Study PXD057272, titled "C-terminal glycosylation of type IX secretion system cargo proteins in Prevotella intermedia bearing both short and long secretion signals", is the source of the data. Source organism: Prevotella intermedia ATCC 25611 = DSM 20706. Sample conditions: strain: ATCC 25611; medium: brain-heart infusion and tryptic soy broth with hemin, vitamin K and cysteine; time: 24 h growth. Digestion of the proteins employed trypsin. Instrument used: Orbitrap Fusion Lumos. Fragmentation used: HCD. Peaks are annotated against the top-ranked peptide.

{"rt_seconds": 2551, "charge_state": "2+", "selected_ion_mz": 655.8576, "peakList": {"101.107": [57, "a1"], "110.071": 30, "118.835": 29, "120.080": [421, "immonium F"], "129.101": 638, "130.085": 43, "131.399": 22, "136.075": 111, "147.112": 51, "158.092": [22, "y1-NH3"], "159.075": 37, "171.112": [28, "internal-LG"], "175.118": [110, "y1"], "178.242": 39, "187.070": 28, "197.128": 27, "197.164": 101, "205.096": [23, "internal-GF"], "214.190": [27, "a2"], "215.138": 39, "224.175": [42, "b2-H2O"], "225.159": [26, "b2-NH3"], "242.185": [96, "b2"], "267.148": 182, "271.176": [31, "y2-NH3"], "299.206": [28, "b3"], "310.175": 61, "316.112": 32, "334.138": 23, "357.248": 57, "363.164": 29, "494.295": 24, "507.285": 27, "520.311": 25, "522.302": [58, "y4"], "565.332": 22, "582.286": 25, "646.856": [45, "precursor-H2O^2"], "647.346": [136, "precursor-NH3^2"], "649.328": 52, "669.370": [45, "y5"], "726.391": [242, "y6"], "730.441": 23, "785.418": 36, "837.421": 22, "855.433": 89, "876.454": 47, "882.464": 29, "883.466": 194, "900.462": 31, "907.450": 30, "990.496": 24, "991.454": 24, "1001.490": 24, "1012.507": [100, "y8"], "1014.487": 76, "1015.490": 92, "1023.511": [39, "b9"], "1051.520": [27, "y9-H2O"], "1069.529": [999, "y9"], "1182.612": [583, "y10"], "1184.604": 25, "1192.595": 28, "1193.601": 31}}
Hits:
  KLGE[+14.0157]E[+14.0157]GFSFLR, probability 0.90
PTMs: methylation on E4 and methylation on E5
Formula: C61H95N15O17
Calculated mass: 1309.7030 Da
Precursor mass error: -1.8 ppm
Explained intensity: 55%
Bonds covered: 8 of 10
Neutral mass: 1309.701 Da
Residues the ladder does not order: S8-F9